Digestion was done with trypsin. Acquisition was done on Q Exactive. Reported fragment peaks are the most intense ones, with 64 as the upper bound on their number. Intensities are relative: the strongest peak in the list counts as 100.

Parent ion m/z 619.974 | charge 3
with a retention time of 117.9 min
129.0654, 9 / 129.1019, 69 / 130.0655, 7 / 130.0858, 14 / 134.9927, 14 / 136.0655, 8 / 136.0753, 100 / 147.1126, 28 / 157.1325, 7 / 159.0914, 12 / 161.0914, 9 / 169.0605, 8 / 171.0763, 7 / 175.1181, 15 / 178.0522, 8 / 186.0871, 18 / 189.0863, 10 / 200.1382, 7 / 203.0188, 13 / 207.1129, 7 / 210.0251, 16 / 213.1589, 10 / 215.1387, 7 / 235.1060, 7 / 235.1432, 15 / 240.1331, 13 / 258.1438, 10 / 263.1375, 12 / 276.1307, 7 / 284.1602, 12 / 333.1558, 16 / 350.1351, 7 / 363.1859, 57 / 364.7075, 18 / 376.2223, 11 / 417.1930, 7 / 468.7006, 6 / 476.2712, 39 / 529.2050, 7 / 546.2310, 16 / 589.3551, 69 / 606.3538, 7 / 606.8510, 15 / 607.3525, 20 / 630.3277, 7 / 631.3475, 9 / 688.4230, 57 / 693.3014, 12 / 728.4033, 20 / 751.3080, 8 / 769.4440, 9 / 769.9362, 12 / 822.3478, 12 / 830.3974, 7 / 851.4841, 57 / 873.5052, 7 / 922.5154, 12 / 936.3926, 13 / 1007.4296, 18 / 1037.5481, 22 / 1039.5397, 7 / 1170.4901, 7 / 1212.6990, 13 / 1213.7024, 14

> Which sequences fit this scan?
GQKCEFQDAYVLLSEK (prob. 0.99)

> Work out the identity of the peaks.
- 147.1126: y1
- 363.1859: y3
- 476.2712: y4
- 589.3551: y5
- 688.4230: y6
- 851.4841: y7
- 922.5154: y8
- 1037.5481: y9
- 186.0871: b2
- 417.1930: b4
- 546.2310: b5
- 693.3014: b6
- 936.3926: b8
- 468.7006: b8(2+)
- 1007.4296: b9
- 1170.4901: b10
- 129.1019: y1-H2O
- 130.0858: y1-NH3
- 258.1438: y2-H2O
- 130.0655: y2-NH3(2+)
- 169.0605: b2-NH3
- 529.2050: b5-NH3
- 207.1129: internal-AY-CO
- 213.1589: internal-VL
- 235.1060: internal-AY
- 235.1432: internal-YV-CO
- 263.1375: internal-YV
- 350.1351: internal-DAY
- 376.2223: internal-YVL
- 136.0753: Imm-Y

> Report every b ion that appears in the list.
b2, b4, b5, b6, b8, b9 and b10.

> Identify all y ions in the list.
y1, y3, y4, y5, y6, y7, y8 and y9.

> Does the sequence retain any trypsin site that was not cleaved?
1 skipped, after K3.